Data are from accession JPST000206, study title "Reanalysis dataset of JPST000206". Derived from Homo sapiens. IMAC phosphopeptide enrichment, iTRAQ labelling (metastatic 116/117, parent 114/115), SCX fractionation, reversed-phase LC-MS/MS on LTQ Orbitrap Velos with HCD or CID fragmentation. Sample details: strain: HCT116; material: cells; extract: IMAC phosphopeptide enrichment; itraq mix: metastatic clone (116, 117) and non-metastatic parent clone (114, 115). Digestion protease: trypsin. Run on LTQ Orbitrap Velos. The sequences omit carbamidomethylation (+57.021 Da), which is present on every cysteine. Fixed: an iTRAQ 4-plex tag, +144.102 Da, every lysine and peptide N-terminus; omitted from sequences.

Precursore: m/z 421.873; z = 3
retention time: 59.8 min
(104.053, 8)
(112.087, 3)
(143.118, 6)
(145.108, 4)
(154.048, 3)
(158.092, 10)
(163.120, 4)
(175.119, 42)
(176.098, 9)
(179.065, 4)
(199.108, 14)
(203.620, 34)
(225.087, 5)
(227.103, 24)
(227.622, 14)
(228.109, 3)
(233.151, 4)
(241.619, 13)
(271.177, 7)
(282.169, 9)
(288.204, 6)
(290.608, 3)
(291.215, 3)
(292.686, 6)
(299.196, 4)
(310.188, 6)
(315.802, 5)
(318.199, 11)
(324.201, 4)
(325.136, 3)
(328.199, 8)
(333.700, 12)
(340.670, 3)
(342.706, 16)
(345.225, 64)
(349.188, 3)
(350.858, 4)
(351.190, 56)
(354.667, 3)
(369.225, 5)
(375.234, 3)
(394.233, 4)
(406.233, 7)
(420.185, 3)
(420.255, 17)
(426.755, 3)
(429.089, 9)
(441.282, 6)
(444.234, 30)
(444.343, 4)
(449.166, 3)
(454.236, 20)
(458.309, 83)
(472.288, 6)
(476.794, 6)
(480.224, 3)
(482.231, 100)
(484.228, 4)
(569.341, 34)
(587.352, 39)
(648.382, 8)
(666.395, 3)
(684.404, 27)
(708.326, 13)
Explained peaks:
mz,ion
104.053,imm. M
112.087,imm. R-NH3
145.108,tag ion
158.092,y(1)-NH3+
175.119,y(1)+
176.098,b(2)-H3PO4++
199.108,internal PE-CO
225.087,b(2)++
227.103,internal PE
228.109,internal PE isotope
241.619,b(3)-H3PO4++
271.177,y(2)-NH3+
282.169,b(1)+
288.204,y(2)+
290.608,b(3)++
328.199,y(3)-NH3+
333.700,y(6)-H2O++
342.706,y(6)++
345.225,y(3)+
351.190,b(2)-H3PO4+
354.667,b(5)-H3PO4++
441.282,y(4)-NH3+
449.166,b(2)+
458.309,y(4)+
482.231,b(3)-H3PO4+
569.341,y(5)-H2O+
587.352,y(5)+
666.395,y(6)-H2O+
684.404,y(6)+
708.326,b(5)-H3PO4+
Shortlist:
- HS[+79.9663]MPELGLR 99%
Monoisotopic mass: 1262.5964 Da | Intensity explained: 71% | Taxon: Homo sapiens | Observed mass: 1262.597 Da | Order taken from the database: none